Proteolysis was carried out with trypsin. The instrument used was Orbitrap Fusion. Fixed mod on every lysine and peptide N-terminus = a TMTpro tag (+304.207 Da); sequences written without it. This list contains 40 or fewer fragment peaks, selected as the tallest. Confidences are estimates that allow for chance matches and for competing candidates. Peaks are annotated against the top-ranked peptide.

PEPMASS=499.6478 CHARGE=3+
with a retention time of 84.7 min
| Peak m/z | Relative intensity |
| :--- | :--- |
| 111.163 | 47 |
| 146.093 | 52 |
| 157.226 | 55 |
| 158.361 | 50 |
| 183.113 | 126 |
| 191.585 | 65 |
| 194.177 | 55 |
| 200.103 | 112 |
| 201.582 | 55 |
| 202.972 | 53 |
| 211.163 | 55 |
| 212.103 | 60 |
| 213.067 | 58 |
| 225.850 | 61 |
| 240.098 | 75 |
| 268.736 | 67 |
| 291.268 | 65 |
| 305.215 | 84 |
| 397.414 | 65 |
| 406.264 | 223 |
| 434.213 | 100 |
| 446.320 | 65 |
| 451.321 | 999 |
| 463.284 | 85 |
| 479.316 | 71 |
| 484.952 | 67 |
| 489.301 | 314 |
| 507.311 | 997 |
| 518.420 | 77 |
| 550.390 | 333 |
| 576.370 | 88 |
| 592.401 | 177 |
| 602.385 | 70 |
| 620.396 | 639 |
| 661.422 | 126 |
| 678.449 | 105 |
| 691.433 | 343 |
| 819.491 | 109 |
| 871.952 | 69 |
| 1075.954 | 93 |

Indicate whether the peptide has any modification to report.
No, none to report.

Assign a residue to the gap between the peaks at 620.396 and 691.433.
Spacing 71.037 -> alanine (A), residue mass 71.037.

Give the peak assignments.
y(1)	451.321
b(2)	507.311
b(3)	620.396
b(4)	691.433
y(2)	550.390
b(2)-18	489.301
b(1)	406.264
a(3)	592.401
y(3)-17	661.422
AQ internal	200.103
b(5)	819.491
y(3)	678.449
cleaved tag	305.215
a(2)	479.316
b(3)-18	602.385

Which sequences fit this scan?
TTIAQQVK (high)